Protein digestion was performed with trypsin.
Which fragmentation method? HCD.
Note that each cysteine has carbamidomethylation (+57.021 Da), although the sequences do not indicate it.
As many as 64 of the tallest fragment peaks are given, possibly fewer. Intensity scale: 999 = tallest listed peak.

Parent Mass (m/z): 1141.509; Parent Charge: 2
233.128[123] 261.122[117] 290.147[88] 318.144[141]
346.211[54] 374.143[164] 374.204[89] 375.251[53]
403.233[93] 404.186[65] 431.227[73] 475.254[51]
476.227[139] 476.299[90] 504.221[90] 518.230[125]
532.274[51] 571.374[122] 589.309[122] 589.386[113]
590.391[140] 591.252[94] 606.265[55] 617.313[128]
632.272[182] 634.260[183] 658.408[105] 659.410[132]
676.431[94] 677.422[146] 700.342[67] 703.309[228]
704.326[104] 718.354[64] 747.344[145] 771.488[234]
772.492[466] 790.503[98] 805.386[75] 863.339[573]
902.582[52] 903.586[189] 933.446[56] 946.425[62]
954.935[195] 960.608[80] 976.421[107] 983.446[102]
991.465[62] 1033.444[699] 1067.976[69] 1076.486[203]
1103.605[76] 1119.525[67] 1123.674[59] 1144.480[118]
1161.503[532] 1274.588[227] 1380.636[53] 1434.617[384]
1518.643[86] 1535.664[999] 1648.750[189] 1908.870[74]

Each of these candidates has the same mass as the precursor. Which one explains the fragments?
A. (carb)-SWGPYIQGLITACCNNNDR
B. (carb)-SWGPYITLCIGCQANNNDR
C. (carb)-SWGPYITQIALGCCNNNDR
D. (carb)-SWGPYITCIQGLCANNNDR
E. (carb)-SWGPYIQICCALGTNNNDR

(carb)-SWGPYITCIQGLCANNNDR, option D.

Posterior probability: 99%
Peak assignments: 233.13 = internal PY-CO, 261.12 = internal PY, 290.15 = y(2), 318.14 = internal GPY, 374.14 = b(3), 374.20 = internal PYI, 404.19 = y(3), 431.23 = internal GPYI, 475.25 = internal PYIT, 504.22 = internal WGPY, 518.23 = y(4), 606.27 = a(5), 632.27 = y(5), 634.26 = b(5), 703.31 = y(6), 747.34 = b(6), 863.34 = y(7), 946.43 = y(16)-NH3 2+, 954.94 = y(16) 2+, 976.42 = y(8), 983.45 = y(17) 2+, 1033.44 = y(9), 1067.98 = y(18)-NH3 2+, 1076.49 = y(18) 2+, 1144.48 = y(10)-NH3, 1161.50 = y(10), 1274.59 = y(11), 1434.62 = y(12), 1518.64 = y(13)-NH3, 1535.66 = y(13), 1648.75 = y(14), 1908.87 = y(16)